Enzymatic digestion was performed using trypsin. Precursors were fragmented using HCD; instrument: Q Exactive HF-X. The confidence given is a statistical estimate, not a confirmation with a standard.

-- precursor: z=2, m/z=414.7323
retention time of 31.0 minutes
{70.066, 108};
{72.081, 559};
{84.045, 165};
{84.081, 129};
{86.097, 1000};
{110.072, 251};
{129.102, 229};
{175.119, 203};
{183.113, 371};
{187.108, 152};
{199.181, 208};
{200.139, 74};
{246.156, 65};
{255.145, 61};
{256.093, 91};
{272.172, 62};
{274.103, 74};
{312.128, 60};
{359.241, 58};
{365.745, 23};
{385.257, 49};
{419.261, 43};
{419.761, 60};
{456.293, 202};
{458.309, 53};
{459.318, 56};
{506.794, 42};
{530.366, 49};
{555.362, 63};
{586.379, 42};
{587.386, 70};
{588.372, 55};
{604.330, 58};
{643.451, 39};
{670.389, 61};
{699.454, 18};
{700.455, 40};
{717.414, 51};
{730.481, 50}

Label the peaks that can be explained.
70.07 = immonium P, 72.08 = immonium V, 86.10 = immonium L/I, 175.12 = y1, 255.15 = y2-NH3, 256.09 = b3-H2O, 272.17 = y2, 274.10 = b3, 385.26 = y3, 456.29 = y4, 555.36 = y5, 670.39 = y6

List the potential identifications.
ASDVALPR (prob. 0.99)